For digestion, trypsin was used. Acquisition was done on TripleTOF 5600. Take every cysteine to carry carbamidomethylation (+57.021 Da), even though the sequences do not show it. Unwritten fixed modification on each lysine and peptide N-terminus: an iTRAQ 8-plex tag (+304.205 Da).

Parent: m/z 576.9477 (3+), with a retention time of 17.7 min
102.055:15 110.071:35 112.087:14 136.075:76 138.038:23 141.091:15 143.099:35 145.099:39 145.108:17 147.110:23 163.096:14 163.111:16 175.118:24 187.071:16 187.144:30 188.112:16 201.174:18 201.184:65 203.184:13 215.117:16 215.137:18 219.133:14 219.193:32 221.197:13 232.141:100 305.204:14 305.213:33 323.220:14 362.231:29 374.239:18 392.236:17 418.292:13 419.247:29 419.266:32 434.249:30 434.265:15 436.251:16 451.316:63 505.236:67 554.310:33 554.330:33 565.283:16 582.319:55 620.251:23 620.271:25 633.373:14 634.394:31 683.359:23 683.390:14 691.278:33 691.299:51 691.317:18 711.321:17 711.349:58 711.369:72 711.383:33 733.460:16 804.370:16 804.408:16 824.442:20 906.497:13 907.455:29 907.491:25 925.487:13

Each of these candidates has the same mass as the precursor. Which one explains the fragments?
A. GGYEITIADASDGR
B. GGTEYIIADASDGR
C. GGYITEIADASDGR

Final answer: A, GGYEITIADASDGR.

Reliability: 99%
Fragment ions:
  175.118 y1
  232.141 y2
  505.236 y5
  620.271 y6
  691.299 y7
  804.370 y8
  362.231 b1
  582.319 b3
  711.369 b4
  824.442 b5
  925.487 b6
  215.117 y2-17
  565.283 y11-18(2+)
  907.491 b6-18
  554.330 a3
  102.055 immonium E
  112.087 immonium R-17
  136.075 immonium Y
  305.213 whole tag